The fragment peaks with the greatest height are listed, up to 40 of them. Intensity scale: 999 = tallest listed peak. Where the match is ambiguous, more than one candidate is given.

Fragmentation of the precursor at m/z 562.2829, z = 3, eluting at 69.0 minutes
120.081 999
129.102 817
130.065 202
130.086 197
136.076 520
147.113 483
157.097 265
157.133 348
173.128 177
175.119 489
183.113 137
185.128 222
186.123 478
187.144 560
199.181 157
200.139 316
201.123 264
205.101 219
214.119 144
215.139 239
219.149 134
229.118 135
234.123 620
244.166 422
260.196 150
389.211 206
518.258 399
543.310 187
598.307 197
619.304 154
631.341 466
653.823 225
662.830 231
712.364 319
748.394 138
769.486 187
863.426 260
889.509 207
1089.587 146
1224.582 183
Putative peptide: NFVEGFKDSWTNLK
Confidence: 99%
Runners-up: none close
Mods: none; Theoretical neutral mass: 1683.8257 Da; Precursor mass error: +0.7 ppm; Backbone bonds with an ion: 7 of 13; Source protein: Membrane insertase YidC/Oxa/ALB C-terminal domain-containing protein (100117732, A0A7M7HBJ3); Protein positions: 375-388; Measured neutral mass: 1683.827 Da
Peak assignments: 120.08 (immonium F); 129.10 (y1-H2O); 234.12 (a2); 147.11 (y1); 712.36 (y12++); 863.43 (y7); 662.83 (y11++); 653.82 (y11-H2O++); 130.09 (y1-NH3); 598.31 (y10++); 260.20 (y2); 748.39 (y6)

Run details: The sample under study is from Nasonia vitripennis. The proteins underwent trypsin digestion. Instrument for these spectra: Q Exactive HF.